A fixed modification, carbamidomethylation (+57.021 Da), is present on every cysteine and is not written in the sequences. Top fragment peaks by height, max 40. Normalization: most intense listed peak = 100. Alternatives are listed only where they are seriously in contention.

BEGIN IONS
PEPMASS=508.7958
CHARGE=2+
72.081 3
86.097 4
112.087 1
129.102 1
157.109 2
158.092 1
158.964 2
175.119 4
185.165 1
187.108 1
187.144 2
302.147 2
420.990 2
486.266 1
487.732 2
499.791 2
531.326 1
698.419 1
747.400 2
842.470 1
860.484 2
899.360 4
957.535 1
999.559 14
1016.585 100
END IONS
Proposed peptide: RLSEIVGSR
Estimated confidence: high
Mods: none
Chemical formula: C42H77N15O14
Error: -0.4 ppm
Bonds covered: 5 of 8
Protein: Phosphoglycerate kinase (pgk, A0A060HG26)
Order taken from the database: S3-E4, I5-V6, G7-S8
Peak annotations:
y1+ 175.119
y5+ 531.326
y7+ 747.400
y8+ 860.484
b4+ 486.266
b6+ 698.419
b8+ 842.470
y1-H2O+ 157.109
y1-NH3+ 158.092
y3-NH3+ 302.147
parent-H2O++ 499.791
parent+ 1016.585
immonium V 72.081
immonium L/I 86.097
immonium R-NH3 112.087

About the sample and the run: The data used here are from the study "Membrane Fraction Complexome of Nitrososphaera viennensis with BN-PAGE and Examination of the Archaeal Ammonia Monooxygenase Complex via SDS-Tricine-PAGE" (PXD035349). The biological source of the sample is Nitrososphaera viennensis EN76. The peptides come from proteins digested with trypsin. Analysis was carried out on Q Exactive HF. Fragment m/z values are singly charged equivalents where a charge could be assigned, and as recorded otherwise.